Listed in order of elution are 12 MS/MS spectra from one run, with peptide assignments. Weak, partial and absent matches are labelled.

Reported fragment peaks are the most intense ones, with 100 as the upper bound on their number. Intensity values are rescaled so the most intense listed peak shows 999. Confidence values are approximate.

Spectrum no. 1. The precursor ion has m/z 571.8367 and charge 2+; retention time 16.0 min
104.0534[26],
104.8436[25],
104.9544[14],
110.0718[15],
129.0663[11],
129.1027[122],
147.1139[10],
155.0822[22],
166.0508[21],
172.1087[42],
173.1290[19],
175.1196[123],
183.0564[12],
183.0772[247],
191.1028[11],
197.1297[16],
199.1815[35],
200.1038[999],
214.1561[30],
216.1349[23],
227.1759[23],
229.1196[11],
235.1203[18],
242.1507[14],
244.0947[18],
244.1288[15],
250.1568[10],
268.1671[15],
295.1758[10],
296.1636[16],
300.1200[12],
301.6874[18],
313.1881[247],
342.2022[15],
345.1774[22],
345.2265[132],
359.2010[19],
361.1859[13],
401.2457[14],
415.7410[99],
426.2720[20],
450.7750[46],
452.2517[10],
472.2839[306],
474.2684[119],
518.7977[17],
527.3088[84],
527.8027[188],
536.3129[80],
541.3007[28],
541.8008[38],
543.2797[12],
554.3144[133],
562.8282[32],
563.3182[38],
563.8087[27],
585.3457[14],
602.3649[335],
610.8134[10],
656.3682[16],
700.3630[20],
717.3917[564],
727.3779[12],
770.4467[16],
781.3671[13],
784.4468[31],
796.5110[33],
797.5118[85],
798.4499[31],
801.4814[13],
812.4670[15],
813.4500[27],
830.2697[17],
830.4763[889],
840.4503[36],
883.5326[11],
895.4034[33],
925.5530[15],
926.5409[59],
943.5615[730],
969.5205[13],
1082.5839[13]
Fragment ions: 175.1196 y1 +R | 345.2265 y3 +GI | 474.2684 y4 +E | 602.3649 y5 +K | 301.6874 y5++ | 717.3917 y6 +D | 359.2010 y6++ | 830.4763 y7 +L | 415.7410 y7++ | 943.5615 y8 +I | 472.2839 y8++ | 536.3129 y9++ +Q | 200.1038 b2 +AQ | 313.1881 b3 +I | 426.2720 b4 +L | 541.3007 b5 +D | 700.3630 y6-NH3 | 812.4670 y7-H2O | 813.4500 y7-NH3 | 925.5530 y8-H2O | 926.5409 y8-NH3 | 527.3088 y9-H2O++ | 527.8027 y9-NH3++ | 183.0772 b2-NH3 | 295.1758 b3-H2O | 296.1636 b3-NH3 | 172.1087 a2 | 562.8282 prec-H2O++ | 563.3182 prec-NH3++ | 199.1815 internal-IL-CO | 214.1561 internal-QI-CO | 216.1349 internal-DK-CO | 227.1759 internal-IL | 229.1196 internal-LD | 242.1507 internal-QI | 244.1288 internal-DK | 342.2022 internal-ILD
Candidates: {"AQILDKEGIR": 0.90}

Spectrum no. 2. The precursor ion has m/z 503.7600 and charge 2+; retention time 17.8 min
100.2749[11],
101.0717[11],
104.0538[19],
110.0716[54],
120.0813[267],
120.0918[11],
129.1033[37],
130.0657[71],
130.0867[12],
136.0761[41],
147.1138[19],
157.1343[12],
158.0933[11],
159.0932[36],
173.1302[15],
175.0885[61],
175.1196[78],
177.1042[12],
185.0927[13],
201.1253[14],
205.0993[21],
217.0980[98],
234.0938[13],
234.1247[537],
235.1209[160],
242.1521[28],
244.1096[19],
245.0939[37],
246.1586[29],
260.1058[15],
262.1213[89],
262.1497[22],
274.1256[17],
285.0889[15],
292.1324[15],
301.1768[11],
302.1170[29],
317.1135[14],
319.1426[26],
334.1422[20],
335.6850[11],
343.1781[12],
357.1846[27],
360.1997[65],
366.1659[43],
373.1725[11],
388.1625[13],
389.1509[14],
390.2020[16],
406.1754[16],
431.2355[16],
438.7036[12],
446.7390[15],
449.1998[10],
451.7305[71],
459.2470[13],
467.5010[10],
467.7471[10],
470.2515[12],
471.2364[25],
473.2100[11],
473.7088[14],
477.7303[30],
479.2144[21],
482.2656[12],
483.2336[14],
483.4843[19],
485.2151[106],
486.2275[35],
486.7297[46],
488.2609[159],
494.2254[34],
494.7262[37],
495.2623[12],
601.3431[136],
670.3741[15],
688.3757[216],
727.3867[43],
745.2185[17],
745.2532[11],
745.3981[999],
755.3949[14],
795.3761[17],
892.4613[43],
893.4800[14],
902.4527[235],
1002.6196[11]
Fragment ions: 175.1196 y1 +R | 246.1586 y2 +A | 360.1997 y3 +N | 488.2609 y4 +Q | 601.3431 y5 +L | 301.1768 y5++ | 688.3757 y6 +S | 745.3981 y7 +G | 892.4613 y8 +F | 446.7390 y8++ | 262.1213 b2 +NF | 319.1426 b3 +G | 406.1754 b4 +S | 158.0933 y1-NH3 | 343.1781 y3-NH3 | 470.2515 y4-H2O | 471.2364 y4-NH3 | 670.3741 y6-H2O | 335.6850 y6-H2O++ | 727.3867 y7-H2O | 244.1096 b2-H2O | 245.0939 b2-NH3 | 302.1170 b3-NH3 | 388.1625 b4-H2O | 389.1509 b4-NH3 | 234.1247 a2 | 173.1302 internal-SL-CO | 177.1042 internal-FG-CO | 201.1253 internal-SL | 205.0993 internal-FG | 242.1521 internal-LQ | 292.1324 internal-FGS | 101.0717 immonium Q | 120.0813 immonium F
Candidates: {"NFGSLQNAR": 0.99}

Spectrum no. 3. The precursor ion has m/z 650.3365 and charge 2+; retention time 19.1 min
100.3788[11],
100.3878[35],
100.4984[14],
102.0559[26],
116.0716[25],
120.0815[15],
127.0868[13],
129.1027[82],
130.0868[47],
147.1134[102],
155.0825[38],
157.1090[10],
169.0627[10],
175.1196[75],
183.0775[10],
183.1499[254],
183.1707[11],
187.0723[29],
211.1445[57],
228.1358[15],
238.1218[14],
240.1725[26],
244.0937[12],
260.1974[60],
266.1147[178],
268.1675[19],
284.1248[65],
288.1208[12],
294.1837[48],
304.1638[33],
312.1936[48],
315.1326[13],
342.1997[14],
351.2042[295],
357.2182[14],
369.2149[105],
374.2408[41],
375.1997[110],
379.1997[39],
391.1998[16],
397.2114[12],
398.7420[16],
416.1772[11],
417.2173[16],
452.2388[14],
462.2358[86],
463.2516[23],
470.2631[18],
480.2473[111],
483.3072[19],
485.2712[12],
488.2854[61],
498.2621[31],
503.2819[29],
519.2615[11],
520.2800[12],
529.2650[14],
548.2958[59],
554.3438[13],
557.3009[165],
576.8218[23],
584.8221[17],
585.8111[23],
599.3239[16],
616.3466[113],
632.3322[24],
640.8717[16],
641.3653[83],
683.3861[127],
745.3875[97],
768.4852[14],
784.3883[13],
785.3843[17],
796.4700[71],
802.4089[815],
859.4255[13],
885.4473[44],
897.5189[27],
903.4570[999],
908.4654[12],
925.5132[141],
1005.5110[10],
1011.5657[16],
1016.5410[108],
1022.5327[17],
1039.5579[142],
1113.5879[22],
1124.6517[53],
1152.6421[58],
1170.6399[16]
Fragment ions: 175.1196 y1 +R | 304.1638 y2 +E | 375.1997 y3 +A | 488.2854 y4 +I | 616.3466 y5 +Q | 745.3875 y6 +E | 802.4089 y7 +G | 903.4570 y8 +T | 1016.5410 y9 +I | 1113.5879 y10 +P | 557.3009 y10++ | 585.8111 y11++ +G | 187.0723 b2 +EG | 284.1248 b3 +P | 397.2114 b4 +I | 498.2621 b5 +T | 157.1090 y1-H2O | 599.3239 y5-NH3 | 785.3843 y7-NH3 | 885.4473 y8-H2O | 548.2958 y10-H2O++ | 169.0627 b2-H2O | 266.1147 b3-H2O | 379.1997 b4-H2O | 480.2473 b5-H2O | 102.0559 a1 | 369.2149 a4 | 470.2631 a5 | 127.0868 internal-GP-CO | 155.0825 internal-GP | 183.1499 internal-PI-CO | 211.1445 internal-PI | 268.1675 internal-GPI | 288.1208 internal-TGE | 294.1837 internal-PIT-H2O | 312.1936 internal-PIT | 315.1326 internal-GEQ | 416.1772 internal-TGEQ
Candidates: {"EGPITGEQIAER": 0.99}
Likely co-fragmented peptide: RVVQAEIENLK (2+), giving 147.1134 y1 | 260.1974 y2 | 374.2408 y3 | 483.3072 b4 | 503.2819 y4 | 554.3438 b5 | 683.3861 b6 | 796.4700 b7 | 925.5132 b8 | 1039.5579 b9 | 1152.6421 b10

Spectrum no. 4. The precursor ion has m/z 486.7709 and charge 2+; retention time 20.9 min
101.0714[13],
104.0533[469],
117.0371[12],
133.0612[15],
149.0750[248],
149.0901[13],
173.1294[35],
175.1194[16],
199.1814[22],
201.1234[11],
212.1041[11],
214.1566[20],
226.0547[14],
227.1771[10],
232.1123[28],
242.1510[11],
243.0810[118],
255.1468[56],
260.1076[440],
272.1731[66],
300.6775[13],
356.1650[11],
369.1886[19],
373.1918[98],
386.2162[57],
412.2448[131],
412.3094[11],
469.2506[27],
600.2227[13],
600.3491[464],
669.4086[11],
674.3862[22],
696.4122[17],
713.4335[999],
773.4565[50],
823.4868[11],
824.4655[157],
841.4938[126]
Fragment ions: 175.1194 y1 +R | 272.1731 y2 +P | 386.2162 y3 +N | 600.3491 y5 +IT | 300.6775 y5++ | 713.4335 y6 +L | 841.4938 y7 +Q | 260.1076 b2 +MQ | 373.1918 b3 +L | 255.1468 y2-NH3 | 369.1886 y3-NH3 | 696.4122 y6-NH3 | 823.4868 y7-H2O | 824.4655 y7-NH3 | 412.2448 y7-H2O++ | 243.0810 b2-NH3 | 356.1650 b3-NH3 | 469.2506 b4-NH3 | 232.1123 a2 | 199.1814 internal-LI-CO | 212.1041 internal-NP | 214.1566 internal-QL-CO | 227.1771 internal-LI | 242.1510 internal-QL | 101.0714 immonium Q | 104.0533 immonium M
Candidates: {"MQLITNPR": 0.99}

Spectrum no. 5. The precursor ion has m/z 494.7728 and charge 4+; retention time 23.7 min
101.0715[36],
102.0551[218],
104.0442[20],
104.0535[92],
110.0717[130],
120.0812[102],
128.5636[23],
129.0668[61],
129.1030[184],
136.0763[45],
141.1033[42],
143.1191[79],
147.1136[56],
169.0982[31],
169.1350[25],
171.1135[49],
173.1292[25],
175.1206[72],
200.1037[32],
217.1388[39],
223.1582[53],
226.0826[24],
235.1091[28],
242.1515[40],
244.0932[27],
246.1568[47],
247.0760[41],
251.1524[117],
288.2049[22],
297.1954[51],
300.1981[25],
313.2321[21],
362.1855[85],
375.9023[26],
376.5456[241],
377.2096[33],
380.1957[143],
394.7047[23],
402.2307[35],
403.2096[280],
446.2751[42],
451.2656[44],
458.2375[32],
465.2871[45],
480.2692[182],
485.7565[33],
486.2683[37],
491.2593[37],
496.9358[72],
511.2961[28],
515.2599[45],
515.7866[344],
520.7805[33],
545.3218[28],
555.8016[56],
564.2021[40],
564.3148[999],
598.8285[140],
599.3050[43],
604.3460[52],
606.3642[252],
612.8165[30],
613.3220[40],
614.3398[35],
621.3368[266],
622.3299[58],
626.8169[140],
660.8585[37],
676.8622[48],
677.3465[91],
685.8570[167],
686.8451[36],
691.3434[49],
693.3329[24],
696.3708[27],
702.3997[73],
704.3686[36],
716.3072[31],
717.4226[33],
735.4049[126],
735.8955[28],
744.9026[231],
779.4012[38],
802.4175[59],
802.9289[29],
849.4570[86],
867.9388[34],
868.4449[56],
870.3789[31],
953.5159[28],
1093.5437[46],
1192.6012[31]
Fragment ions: 175.1206 y1 +R | 246.1568 y2 +A | 446.2751 y4 +TV | 704.3686 y6 +EE | 480.2692 y8++ +VR | 515.7866 y9++ +A | 564.3148 y10++ +P | 376.5456 y10+++ | 621.3368 y11++ +N | 685.8570 y12++ +E | 251.1524 b2 +HL | 380.1957 b3 +E | 606.3642 b5 +LI | 735.4049 b6 +E | 849.4570 b7 +N | 555.8016 y10-NH3++ | 612.8165 y11-NH3++ | 676.8622 y12-H2O++ | 677.3465 y12-NH3++ | 362.1855 b3-H2O | 223.1582 a2 | 141.1033 internal-PA-CO | 143.1191 internal-AV-CO | 169.0982 internal-PA | 171.1135 internal-AV | 226.0826 internal-EN-H2O | 244.0932 internal-EN | 102.0551 immonium E | 110.0717 immonium H | 613.3220 y11-NH3++ 13C
Candidates: {"HLELIENPAVREETVAR": 0.99}

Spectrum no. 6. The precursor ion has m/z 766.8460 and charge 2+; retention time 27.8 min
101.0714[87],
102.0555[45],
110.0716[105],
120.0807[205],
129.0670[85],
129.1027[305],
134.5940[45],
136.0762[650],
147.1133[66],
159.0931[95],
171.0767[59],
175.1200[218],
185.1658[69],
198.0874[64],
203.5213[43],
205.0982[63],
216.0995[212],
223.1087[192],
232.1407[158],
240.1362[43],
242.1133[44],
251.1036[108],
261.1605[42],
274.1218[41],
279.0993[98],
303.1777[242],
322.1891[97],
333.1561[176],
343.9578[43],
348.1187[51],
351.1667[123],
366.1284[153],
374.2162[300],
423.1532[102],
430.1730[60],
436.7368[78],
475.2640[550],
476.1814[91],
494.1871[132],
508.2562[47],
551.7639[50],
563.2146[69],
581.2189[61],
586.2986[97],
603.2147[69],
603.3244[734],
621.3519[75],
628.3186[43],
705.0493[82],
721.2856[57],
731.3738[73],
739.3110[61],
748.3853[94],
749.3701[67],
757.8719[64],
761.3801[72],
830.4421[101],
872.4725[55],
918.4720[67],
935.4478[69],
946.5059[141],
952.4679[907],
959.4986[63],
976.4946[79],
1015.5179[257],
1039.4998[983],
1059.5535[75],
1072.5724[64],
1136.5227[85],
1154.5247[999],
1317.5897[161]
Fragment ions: 175.1200 y1 +R | 232.1407 y2 +G | 303.1777 y3 +A | 374.2162 y4 +A | 475.2640 y5 +T | 603.3244 y6 +Q | 952.4679 y8 +WY | 1039.4998 y9 +S | 1154.5247 y10 +D | 1317.5897 y11 +Y | 129.0670 b2 +AG | 216.0995 b3 +S | 494.1871 b5 +YD | 581.2189 b6 +S | 586.2986 y6-NH3 | 748.3853 y7-H2O | 749.3701 y7-NH3 | 935.4478 y8-NH3 | 1136.5227 y10-H2O | 198.0874 b3-H2O | 476.1814 b5-H2O | 563.2146 b6-H2O | 101.0714 a2 | 223.1087 internal-SY-CO | 251.1036 internal-SY | 274.1218 internal-SW | 279.0993 internal-YD | 348.1187 internal-SYD-H2O | 366.1284 internal-SYD | 423.1532 internal-GSYD | 136.0762 immonium Y | 159.0931 immonium W
Candidates: {"AGSYDSWYQTAAGR": 0.99}

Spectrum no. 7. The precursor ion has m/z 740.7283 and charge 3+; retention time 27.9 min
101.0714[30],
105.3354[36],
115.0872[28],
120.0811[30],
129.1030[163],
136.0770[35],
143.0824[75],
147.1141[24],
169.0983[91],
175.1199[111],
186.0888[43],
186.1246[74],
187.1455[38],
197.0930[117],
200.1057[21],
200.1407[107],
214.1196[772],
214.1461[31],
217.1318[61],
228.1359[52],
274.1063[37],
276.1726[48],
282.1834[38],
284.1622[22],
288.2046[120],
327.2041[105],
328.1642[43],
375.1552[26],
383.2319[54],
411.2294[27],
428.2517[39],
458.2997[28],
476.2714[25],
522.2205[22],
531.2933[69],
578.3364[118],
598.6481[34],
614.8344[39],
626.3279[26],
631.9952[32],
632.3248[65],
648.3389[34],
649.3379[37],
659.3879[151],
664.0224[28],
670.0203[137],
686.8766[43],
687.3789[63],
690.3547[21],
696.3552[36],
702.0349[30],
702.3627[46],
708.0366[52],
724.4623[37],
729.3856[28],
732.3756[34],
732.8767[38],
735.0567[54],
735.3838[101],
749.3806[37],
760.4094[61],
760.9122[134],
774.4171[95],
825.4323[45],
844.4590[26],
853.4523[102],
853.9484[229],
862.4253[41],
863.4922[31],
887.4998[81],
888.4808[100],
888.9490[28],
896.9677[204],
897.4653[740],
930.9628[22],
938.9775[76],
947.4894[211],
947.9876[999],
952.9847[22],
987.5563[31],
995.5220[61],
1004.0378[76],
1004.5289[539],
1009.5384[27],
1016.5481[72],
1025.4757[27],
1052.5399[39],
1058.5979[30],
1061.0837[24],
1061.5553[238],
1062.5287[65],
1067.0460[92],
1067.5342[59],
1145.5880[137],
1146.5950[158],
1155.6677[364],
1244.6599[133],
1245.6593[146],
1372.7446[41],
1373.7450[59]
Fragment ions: 175.1199 y1 +R | 288.2046 y2 +L | 531.2933 y4 +NE | 659.3879 y5 +K | 774.4171 y6 +D | 887.4998 y7 +L | 1016.5481 y8 +E | 1145.5880 y9 +E | 1244.6599 y10 +V | 1372.7446 y11 +K | 686.8766 y11++ | 760.4094 y12++ +F | 853.4523 y14++ +GE | 896.9677 y15++ +S | 947.4894 y16++ +T | 631.9952 y16+++ | 1004.0378 y17++ +L | 214.1196 b2 +VN | 327.2041 b3 +L | 428.2517 b4 +T | 938.9775 y16-NH3++ | 995.5220 y17-NH3++ | 1052.5399 y18-NH3++ | 197.0930 b2-NH3 | 411.2294 b4-NH3 | 186.1246 a2 | 735.0567 prec-NH3+++ | 274.1063 internal-SGE | 375.1552 internal-TSGE | 120.0811 immonium F | 632.3248 y16+++ 13C | 687.3789 y11++ 13C | 1146.5950 y9 13C | 1245.6593 y10 13C | 1373.7450 y11 13C
Candidates: {"VNLTSGEFKVEELDKNELR": 0.99}

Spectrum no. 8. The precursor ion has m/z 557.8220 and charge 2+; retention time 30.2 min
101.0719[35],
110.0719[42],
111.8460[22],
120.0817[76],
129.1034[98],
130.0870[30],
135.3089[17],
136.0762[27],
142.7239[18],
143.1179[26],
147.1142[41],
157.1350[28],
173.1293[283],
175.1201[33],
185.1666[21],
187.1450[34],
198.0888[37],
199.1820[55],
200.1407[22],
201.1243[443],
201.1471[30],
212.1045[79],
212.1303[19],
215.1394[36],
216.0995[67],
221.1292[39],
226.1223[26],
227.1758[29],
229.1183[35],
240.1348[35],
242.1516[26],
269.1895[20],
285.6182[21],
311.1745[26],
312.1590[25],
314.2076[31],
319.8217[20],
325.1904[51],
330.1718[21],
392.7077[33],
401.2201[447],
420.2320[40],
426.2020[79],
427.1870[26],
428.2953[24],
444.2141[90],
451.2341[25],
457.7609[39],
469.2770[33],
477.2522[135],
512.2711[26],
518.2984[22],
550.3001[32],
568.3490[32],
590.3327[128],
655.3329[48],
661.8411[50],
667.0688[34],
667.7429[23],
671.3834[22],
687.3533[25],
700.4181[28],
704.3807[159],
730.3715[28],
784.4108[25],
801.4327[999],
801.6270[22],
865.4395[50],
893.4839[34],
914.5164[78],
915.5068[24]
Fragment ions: 147.1142 y1 +K | 420.2320 y3 +C[Propionamide]V | 477.2522 y4 +G | 590.3327 y5 +I | 704.3807 y6 +N | 801.4327 y7 +P | 401.2201 y7++ | 914.5164 y8 +I | 457.7609 y8++ | 201.1243 b2 +SL | 314.2076 b3 +I | 129.1034 y1-H2O | 130.0870 y1-NH3 | 687.3533 y6-NH3 | 784.4108 y7-NH3 | 392.7077 y7-NH3++ | 173.1293 a2 | 199.1820 internal-LI-CO | 212.1045 internal-PN | 227.1758 internal-LI | 325.1904 internal-IPN
Candidates: {"SLIPNIGC[Propionamide]VK": 0.99}
Likely co-fragmented peptide: LAGGVAVIQVGAATETEMKEKK (4+), giving 242.1516 b3 | 469.2770 b6 | 568.3490 b7 | 893.4839 y7

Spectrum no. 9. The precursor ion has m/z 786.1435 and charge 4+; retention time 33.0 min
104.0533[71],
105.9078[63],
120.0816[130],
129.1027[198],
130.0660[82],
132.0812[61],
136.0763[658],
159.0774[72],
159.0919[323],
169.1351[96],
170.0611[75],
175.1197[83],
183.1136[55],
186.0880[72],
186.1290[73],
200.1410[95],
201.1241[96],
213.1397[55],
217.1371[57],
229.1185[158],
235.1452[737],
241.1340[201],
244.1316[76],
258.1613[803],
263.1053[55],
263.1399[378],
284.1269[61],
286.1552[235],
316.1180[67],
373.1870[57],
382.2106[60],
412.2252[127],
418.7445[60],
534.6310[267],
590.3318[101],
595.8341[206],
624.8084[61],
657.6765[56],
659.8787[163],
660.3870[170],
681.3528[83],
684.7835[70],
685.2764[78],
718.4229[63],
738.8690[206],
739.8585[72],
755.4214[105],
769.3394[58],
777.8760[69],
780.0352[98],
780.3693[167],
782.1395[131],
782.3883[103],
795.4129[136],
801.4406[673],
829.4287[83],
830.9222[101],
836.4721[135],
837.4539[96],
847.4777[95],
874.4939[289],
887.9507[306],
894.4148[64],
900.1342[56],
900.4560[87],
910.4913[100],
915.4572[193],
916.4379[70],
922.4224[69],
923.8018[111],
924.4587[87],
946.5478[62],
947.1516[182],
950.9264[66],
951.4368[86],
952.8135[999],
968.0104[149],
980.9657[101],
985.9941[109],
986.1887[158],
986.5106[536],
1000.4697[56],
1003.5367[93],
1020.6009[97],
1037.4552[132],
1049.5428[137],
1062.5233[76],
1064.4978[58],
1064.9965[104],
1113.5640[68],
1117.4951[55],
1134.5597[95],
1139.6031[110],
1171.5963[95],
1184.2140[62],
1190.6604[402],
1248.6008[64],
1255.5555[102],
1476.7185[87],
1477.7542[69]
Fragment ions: 175.1197 y1 +R | 590.3318 y5 | 718.4229 y6 +K | 847.4777 y7 +E | 946.5478 y8 +V | 1190.6604 y10 +PF | 595.8341 y10++ | 659.8787 y11++ +K | 801.4406 y14++ +PAD | 534.6310 y14+++ | 910.4913 y16++ +FA | 968.0104 y17++ +D | 1049.5428 y18++ +Y | 900.1342 y23+++ | 923.8018 y24+++ +A | 952.8135 y25+++ +S | 286.1552 b2 +WV | 373.1870 b3 +S | 258.1613 a2 | 284.1269 internal-PAD | 316.1180 internal-ADE | 412.2252 internal-PADK | 120.0816 immonium F | 136.0763 immonium Y | 159.0919 immonium W
Candidates: {"WVSADELDKYDFAPADKPFVEKIQSSR": 0.90}

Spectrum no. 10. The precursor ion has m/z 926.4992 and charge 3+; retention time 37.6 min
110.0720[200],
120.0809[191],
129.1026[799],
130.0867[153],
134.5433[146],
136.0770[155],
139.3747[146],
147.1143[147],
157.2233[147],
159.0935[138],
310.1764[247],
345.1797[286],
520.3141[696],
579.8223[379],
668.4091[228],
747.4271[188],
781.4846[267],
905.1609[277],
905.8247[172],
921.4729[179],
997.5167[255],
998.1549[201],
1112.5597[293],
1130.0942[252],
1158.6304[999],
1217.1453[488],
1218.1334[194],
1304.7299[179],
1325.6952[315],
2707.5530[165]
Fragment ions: 147.1143 y1 +K | 310.1764 y2 +Y | 520.3141 y4 +PL | 747.4271 y6 +NL | 1158.6304 y10 | 579.8223 y10++ | 1217.1453 y21++ | 345.1797 b3 +KSE | 668.4091 b6 +PII | 781.4846 b7 +I | 129.1026 y1-H2O | 130.0867 y1-NH3 | 905.1609 prec-CH4SO+++ | 120.0809 immonium F | 136.0770 immonium Y | 159.0935 immonium W
Candidates: {"KSEPIIIFM[Oxidation]ADKTEPGAWNLPLYK": 0.90}

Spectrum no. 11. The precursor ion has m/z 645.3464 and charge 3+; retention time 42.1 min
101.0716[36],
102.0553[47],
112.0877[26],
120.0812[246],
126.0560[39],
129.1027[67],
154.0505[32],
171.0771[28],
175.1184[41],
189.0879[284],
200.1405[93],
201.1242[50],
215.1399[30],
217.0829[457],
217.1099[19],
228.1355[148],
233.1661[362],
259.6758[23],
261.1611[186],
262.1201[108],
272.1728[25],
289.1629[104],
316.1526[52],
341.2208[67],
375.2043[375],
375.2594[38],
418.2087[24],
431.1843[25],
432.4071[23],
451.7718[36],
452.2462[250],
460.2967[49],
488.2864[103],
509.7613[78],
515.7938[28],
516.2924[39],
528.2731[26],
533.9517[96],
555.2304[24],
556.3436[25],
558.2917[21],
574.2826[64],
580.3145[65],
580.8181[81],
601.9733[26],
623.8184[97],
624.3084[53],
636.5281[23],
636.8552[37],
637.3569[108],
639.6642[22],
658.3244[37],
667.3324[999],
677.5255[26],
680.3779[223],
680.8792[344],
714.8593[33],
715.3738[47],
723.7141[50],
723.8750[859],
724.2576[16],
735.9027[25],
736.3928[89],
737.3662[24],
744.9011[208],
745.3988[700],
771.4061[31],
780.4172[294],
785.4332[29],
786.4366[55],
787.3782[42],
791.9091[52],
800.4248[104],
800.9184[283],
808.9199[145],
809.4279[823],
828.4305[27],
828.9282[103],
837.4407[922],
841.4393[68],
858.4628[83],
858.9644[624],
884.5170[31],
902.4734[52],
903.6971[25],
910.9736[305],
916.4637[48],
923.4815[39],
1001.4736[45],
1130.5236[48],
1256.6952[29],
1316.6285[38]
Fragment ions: 175.1184 y1 +R | 289.1629 y2 +N | 418.2087 y3 +E | 452.2462 y7++ | 509.7613 y8++ +D | 574.2826 y9++ +E | 623.8184 y10++ +V | 667.3324 y11++ +S | 723.8750 y12++ +I | 780.4172 y13++ +L | 837.4407 y14++ +N | 910.9736 y15++ +F | 261.1611 b2 +IF | 375.2043 b3 +N | 488.2864 b4 +L | 1130.5236 y9-NH3 | 1316.6285 y11-NH3 | 658.3244 y11-H2O++ | 771.4061 y13-H2O++ | 828.4305 y14-H2O++ | 828.9282 y14-NH3++ | 233.1661 a2 | 460.2967 a4 | 639.6642 prec-NH3+++ | 200.1405 internal-NL-CO | 201.1242 internal-IS | 228.1355 internal-NL | 262.1201 internal-FN | 316.1526 internal-SVE | 341.2208 internal-NLI | 102.0553 immonium E | 112.0877 immonium R-NH3 | 120.0812 immonium F
Candidates: {"IFNLISVEDVMVRENR": 0.99}

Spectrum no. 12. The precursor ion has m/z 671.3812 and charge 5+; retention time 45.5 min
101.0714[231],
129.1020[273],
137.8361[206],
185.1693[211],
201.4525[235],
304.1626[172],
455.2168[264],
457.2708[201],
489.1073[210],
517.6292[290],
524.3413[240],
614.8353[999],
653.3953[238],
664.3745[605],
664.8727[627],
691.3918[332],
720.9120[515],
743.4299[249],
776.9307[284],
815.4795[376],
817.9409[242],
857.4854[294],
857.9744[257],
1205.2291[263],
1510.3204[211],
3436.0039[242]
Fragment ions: 815.4795 y7 | 614.8353 y11++ | 664.3745 y12++ +V | 720.9120 y13++ +L | 691.3918 b6 | 743.4299 b13++ | 857.4854 b15++ +LD | 101.0714 a1 | 455.2168 internal-PELD | 664.8727 y12++ 13C
Candidates: {"QVHVNIVEIKVPELDAQLVAENVAAQIEKR": 0.60}

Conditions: Taxon: Desulfofundulus sp. TPOSR. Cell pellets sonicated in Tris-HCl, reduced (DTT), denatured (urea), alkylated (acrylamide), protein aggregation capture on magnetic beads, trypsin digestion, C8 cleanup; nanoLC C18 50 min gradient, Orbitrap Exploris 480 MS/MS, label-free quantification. The sample: strain: TPOSR (DSM 110707); genome: GCF_011393055.1; material: cells; treatment: lactate (20 mM) as electron donor; time: mid-exponential phase. Protease: trypsin. For these measurements the instrument was Orbitrap Exploris 480 and fragmentation was done by HCD.